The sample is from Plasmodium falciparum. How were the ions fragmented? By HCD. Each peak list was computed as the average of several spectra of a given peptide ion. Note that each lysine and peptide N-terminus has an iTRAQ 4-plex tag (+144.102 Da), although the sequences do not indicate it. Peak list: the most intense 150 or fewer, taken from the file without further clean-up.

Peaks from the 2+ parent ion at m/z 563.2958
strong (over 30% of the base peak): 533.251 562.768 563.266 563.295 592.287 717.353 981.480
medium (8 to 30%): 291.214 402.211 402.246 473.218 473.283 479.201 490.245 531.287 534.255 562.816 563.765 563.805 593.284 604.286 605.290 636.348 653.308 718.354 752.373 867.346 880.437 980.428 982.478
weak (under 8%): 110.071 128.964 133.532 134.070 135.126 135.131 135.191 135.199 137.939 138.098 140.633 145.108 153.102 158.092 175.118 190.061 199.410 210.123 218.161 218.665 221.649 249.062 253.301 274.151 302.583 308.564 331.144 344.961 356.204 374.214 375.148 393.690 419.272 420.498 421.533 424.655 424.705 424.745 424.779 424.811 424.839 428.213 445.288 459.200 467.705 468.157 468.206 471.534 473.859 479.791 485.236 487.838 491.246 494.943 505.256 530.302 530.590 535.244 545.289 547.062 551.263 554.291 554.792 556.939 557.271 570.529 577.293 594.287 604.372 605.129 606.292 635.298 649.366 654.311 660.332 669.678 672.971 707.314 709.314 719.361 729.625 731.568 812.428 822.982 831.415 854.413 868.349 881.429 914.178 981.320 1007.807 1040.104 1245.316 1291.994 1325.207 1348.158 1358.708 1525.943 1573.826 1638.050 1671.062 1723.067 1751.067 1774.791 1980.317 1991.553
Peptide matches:
1) TQVYPMSR (confidence 0.99)
Formula: C46[13C]3H80N13[15N]O14S
Order not shown by the fragments: P5-S7
Explained peaks: 175.118: y1 | 490.245: y4 | 653.308: y5 | 752.373: y6 | 880.437: y7 | 374.214: b2 | 473.283: b3 | 636.348: b4 | 158.092: y1-NH3 | 473.218: y4-NH3 | 635.298: y5-H2O | 356.204: b2-H2O | 218.161: a1 | 445.288: a3 | 554.291: p-H2O^2+ | 563.295: p^2+ | 145.108: tag ion | 491.246: y4 M+1 | 554.792: p-H2O^2+ M+1 | 563.805: p^2+ M+1 | 654.311: y5 M+1 | 881.429: y7 M+1